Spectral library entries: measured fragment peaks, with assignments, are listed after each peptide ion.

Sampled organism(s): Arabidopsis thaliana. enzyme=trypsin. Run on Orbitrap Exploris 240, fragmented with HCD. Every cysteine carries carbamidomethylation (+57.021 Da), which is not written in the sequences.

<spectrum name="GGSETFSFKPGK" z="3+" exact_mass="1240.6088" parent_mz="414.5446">
<peaks>
  <pt mz="115.051" intensity="36.6" label="b2"/>
  <pt mz="115.087" intensity="4.5"/>
  <pt mz="117.066" intensity="8.9" label="GS-CO internal"/>
  <pt mz="120.081" intensity="100.0" label="F immonium"/>
  <pt mz="126.055" intensity="5.9"/>
  <pt mz="127.051" intensity="4.8" label="GS-H2O internal"/>
  <pt mz="129.067" intensity="5.5"/>
  <pt mz="129.103" intensity="96.9" label="y1-H2O"/>
  <pt mz="130.086" intensity="11.2" label="y1-NH3"/>
  <pt mz="145.062" intensity="13.6" label="GS internal"/>
  <pt mz="147.113" intensity="17.7" label="y1"/>
  <pt mz="154.051" intensity="4.7"/>
  <pt mz="156.078" intensity="5.6"/>
  <pt mz="157.062" intensity="4.7"/>
  <pt mz="171.077" intensity="11.0"/>
  <pt mz="175.119" intensity="19.9"/>
  <pt mz="177.103" intensity="17.0"/>
  <pt mz="184.073" intensity="6.6" label="b3-H2O"/>
  <pt mz="185.093" intensity="7.0"/>
  <pt mz="186.125" intensity="4.6" label="y2-H2O"/>
  <pt mz="189.087" intensity="29.1" label="SE-CO internal"/>
  <pt mz="199.072" intensity="6.6" label="SE-H2O internal"/>
  <pt mz="202.083" intensity="7.1" label="b3"/>
  <pt mz="204.135" intensity="15.3" label="y2"/>
  <pt mz="205.098" intensity="5.5"/>
  <pt mz="207.114" intensity="6.2" label="FS-CO internal"/>
  <pt mz="211.133" intensity="7.1"/>
  <pt mz="213.088" intensity="8.3"/>
  <pt mz="217.082" intensity="29.6" label="SE internal"/>
  <pt mz="221.129" intensity="48.2" label="TF-CO internal"/>
  <pt mz="226.598" intensity="8.1"/>
  <pt mz="227.103" intensity="8.2"/>
  <pt mz="235.109" intensity="6.2" label="FS internal"/>
  <pt mz="249.124" intensity="13.9" label="TF internal"/>
  <pt mz="257.162" intensity="6.1"/>
  <pt mz="274.188" intensity="29.1"/>
  <pt mz="276.172" intensity="9.0" label="FK internal"/>
  <pt mz="283.178" intensity="7.8" label="y3-H2O"/>
  <pt mz="300.121" intensity="6.1" label="SET-H2O internal"/>
  <pt mz="301.188" intensity="75.5" label="y3"/>
  <pt mz="318.133" intensity="4.8" label="SET internal"/>
  <pt mz="332.198" intensity="12.8" label="y6^2"/>
  <pt mz="370.527" intensity="15.2"/>
  <pt mz="383.527" intensity="4.9"/>
  <pt mz="389.533" intensity="28.9"/>
  <pt mz="402.540" intensity="5.7"/>
  <pt mz="405.729" intensity="15.4" label="y7^2"/>
  <pt mz="421.258" intensity="10.4"/>
  <pt mz="429.284" intensity="15.6" label="y4"/>
  <pt mz="447.185" intensity="4.9"/>
  <pt mz="447.251" intensity="6.6" label="y8-H2O^2"/>
  <pt mz="456.252" intensity="12.0" label="y8^2"/>
  <pt mz="466.193" intensity="6.9"/>
  <pt mz="472.215" intensity="4.7"/>
  <pt mz="478.277" intensity="32.6"/>
  <pt mz="511.770" intensity="14.8" label="y9-H2O^2"/>
  <pt mz="523.705" intensity="6.4"/>
  <pt mz="545.304" intensity="4.8"/>
  <pt mz="549.314" intensity="5.8"/>
  <pt mz="576.355" intensity="15.9" label="y5"/>
  <pt mz="585.306" intensity="8.9"/>
  <pt mz="663.385" intensity="47.7" label="y6"/>
  <pt mz="810.458" intensity="19.0" label="y7"/>
  <pt mz="911.498" intensity="8.2" label="y8"/>
</peaks>
</spectrum>
Chance of being right: 99%

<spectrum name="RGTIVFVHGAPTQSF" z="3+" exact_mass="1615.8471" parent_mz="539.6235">
<peaks>
  <pt mz="110.072" intensity="35.2" label="H immonium"/>
  <pt mz="120.081" intensity="100.0" label="F immonium"/>
  <pt mz="129.066" intensity="5.7" label="GA internal"/>
  <pt mz="129.103" intensity="24.2"/>
  <pt mz="136.076" intensity="22.8"/>
  <pt mz="143.118" intensity="18.5"/>
  <pt mz="147.113" intensity="9.5"/>
  <pt mz="166.087" intensity="93.9" label="y1"/>
  <pt mz="169.134" intensity="5.1"/>
  <pt mz="171.114" intensity="21.6"/>
  <pt mz="175.120" intensity="10.5"/>
  <pt mz="181.098" intensity="7.6"/>
  <pt mz="182.082" intensity="6.1"/>
  <pt mz="183.114" intensity="5.5"/>
  <pt mz="183.150" intensity="6.1"/>
  <pt mz="185.165" intensity="10.7"/>
  <pt mz="199.180" intensity="10.1"/>
  <pt mz="200.140" intensity="15.2"/>
  <pt mz="201.124" intensity="34.2"/>
  <pt mz="207.114" intensity="10.0"/>
  <pt mz="211.145" intensity="4.8"/>
  <pt mz="216.135" intensity="5.8"/>
  <pt mz="221.129" intensity="20.1"/>
  <pt mz="226.603" intensity="9.3"/>
  <pt mz="228.135" intensity="5.2"/>
  <pt mz="229.119" intensity="4.9"/>
  <pt mz="233.132" intensity="8.0"/>
  <pt mz="235.107" intensity="8.7" label="y2-H2O"/>
  <pt mz="253.119" intensity="49.7" label="y2"/>
  <pt mz="266.126" intensity="4.9" label="HGA internal"/>
  <pt mz="284.199" intensity="7.6"/>
  <pt mz="309.156" intensity="5.7" label="PTQ-H2O internal"/>
  <pt mz="327.167" intensity="10.9" label="PTQ internal"/>
  <pt mz="400.233" intensity="7.4"/>
  <pt mz="426.183" intensity="4.8"/>
  <pt mz="428.264" intensity="6.7" label="b4"/>
  <pt mz="455.768" intensity="19.7" label="b8^2"/>
  <pt mz="483.264" intensity="7.2"/>
  <pt mz="484.278" intensity="45.8" label="b9^2"/>
  <pt mz="497.284" intensity="22.9"/>
  <pt mz="505.799" intensity="7.4"/>
  <pt mz="519.796" intensity="76.7" label="b10^2"/>
  <pt mz="527.331" intensity="7.5" label="b5"/>
  <pt mz="573.337" intensity="6.2"/>
  <pt mz="596.835" intensity="5.0"/>
  <pt mz="609.843" intensity="35.1" label="b12-H2O^2"/>
  <pt mz="618.358" intensity="5.3"/>
  <pt mz="618.852" intensity="8.5" label="b12^2"/>
  <pt mz="627.360" intensity="12.7"/>
  <pt mz="673.875" intensity="6.6" label="b13-H2O^2"/>
  <pt mz="674.399" intensity="14.6" label="b6"/>
  <pt mz="682.878" intensity="7.1" label="b13^2"/>
  <pt mz="705.382" intensity="6.1"/>
  <pt mz="717.384" intensity="4.8" label="b14-H2O^2"/>
  <pt mz="745.481" intensity="12.3"/>
  <pt mz="773.472" intensity="29.2" label="b7"/>
  <pt mz="785.388" intensity="5.2"/>
  <pt mz="830.481" intensity="15.1"/>
  <pt mz="851.408" intensity="10.9"/>
  <pt mz="896.480" intensity="16.0"/>
  <pt mz="910.532" intensity="14.0" label="b8"/>
  <pt mz="967.543" intensity="5.6" label="b9"/>
  <pt mz="1010.587" intensity="11.2" label="a10"/>
  <pt mz="1038.583" intensity="25.7" label="b10"/>
</peaks>
</spectrum>
Chance of being right: 99%

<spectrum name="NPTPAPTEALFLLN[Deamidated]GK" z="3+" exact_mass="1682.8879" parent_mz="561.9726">
<peaks>
  <pt mz="110.072" intensity="4.9"/>
  <pt mz="120.081" intensity="100.0" label="F immonium"/>
  <pt mz="120.092" intensity="4.4"/>
  <pt mz="129.066" intensity="5.4"/>
  <pt mz="129.103" intensity="15.2" label="y1-H2O"/>
  <pt mz="130.066" intensity="6.0"/>
  <pt mz="130.087" intensity="5.7" label="y1-NH3"/>
  <pt mz="136.076" intensity="12.1"/>
  <pt mz="143.118" intensity="5.2"/>
  <pt mz="147.113" intensity="10.6" label="y1"/>
  <pt mz="157.134" intensity="6.0"/>
  <pt mz="159.093" intensity="8.8"/>
  <pt mz="159.114" intensity="9.0"/>
  <pt mz="175.088" intensity="13.6"/>
  <pt mz="175.119" intensity="12.6"/>
  <pt mz="183.150" intensity="6.1"/>
  <pt mz="187.089" intensity="4.4"/>
  <pt mz="191.119" intensity="6.2"/>
  <pt mz="197.129" intensity="4.8"/>
  <pt mz="199.181" intensity="34.8"/>
  <pt mz="200.141" intensity="6.0"/>
  <pt mz="201.126" intensity="6.0"/>
  <pt mz="204.135" intensity="16.4" label="y2"/>
  <pt mz="207.114" intensity="52.4"/>
  <pt mz="212.105" intensity="7.2" label="b2"/>
  <pt mz="216.098" intensity="13.1"/>
  <pt mz="219.114" intensity="4.6"/>
  <pt mz="226.590" intensity="11.6"/>
  <pt mz="227.176" intensity="11.6"/>
  <pt mz="233.166" intensity="9.8"/>
  <pt mz="235.108" intensity="19.5"/>
  <pt mz="241.084" intensity="7.0"/>
  <pt mz="248.161" intensity="4.7"/>
  <pt mz="261.162" intensity="11.7"/>
  <pt mz="306.156" intensity="9.2"/>
  <pt mz="316.099" intensity="7.0"/>
  <pt mz="319.163" intensity="16.1" label="y3"/>
  <pt mz="421.176" intensity="5.3"/>
  <pt mz="432.246" intensity="11.8" label="y4"/>
  <pt mz="476.283" intensity="6.1"/>
  <pt mz="492.295" intensity="5.8"/>
  <pt mz="545.329" intensity="6.3" label="y5"/>
  <pt mz="584.292" intensity="4.4"/>
  <pt mz="589.371" intensity="20.8"/>
  <pt mz="599.320" intensity="7.7"/>
  <pt mz="651.357" intensity="6.0"/>
  <pt mz="661.330" intensity="5.7" label="b7-H2O"/>
  <pt mz="692.404" intensity="14.4" label="y6"/>
  <pt mz="702.448" intensity="8.8"/>
  <pt mz="712.350" intensity="12.0"/>
  <pt mz="722.396" intensity="8.0"/>
  <pt mz="760.438" intensity="5.8"/>
  <pt mz="808.375" intensity="9.7" label="b8"/>
  <pt mz="809.426" intensity="6.7"/>
  <pt mz="810.452" intensity="5.0"/>
  <pt mz="811.418" intensity="6.3"/>
  <pt mz="817.487" intensity="13.7"/>
  <pt mz="866.480" intensity="5.4"/>
  <pt mz="878.494" intensity="8.9"/>
  <pt mz="879.435" intensity="6.1" label="b9"/>
  <pt mz="880.433" intensity="6.2" label="b9 M+1"/>
  <pt mz="888.518" intensity="27.2"/>
  <pt mz="898.445" intensity="51.6"/>
  <pt mz="1025.560" intensity="9.5"/>
</peaks>
</spectrum>
Chance of being right: 99%